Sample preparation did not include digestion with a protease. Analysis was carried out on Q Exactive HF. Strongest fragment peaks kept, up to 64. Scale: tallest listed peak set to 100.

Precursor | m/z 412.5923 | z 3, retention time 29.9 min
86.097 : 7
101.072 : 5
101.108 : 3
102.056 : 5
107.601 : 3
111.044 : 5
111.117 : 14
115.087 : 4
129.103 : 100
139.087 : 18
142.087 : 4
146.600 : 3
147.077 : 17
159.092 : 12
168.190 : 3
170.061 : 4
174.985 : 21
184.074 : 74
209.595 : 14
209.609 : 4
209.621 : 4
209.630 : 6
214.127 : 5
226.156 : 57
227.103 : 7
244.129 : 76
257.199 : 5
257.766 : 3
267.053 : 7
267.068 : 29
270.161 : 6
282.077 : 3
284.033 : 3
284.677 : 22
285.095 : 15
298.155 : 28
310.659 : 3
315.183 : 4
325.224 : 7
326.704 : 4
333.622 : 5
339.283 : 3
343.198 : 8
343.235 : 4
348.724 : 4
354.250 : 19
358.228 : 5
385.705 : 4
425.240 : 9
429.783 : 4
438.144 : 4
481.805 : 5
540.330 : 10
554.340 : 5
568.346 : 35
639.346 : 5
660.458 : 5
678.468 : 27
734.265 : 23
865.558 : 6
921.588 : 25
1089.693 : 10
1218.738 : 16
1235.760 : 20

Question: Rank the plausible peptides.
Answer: KWPKKPKVPQ (firm)

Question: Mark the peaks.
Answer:
m/z 244.13: y2
m/z 568.35: y5
m/z 298.16: b2-NH3
m/z 678.47: internal-PKKPKV
m/z 921.59: y8
m/z 284.68: y5²⁺
m/z 1235.76: p
m/z 354.25: internal-PKK
m/z 147.08: y1
m/z 159.09: imm(W)
m/z 1089.69: b9
m/z 540.33: b4
m/z 343.20: y3
m/z 227.10: y2-NH3
m/z 325.22: internal-PKV
m/z 554.34: y9²⁺
m/z 101.07: imm(Q)
m/z 315.18: b2
m/z 348.72: y6²⁺
m/z 101.11: a1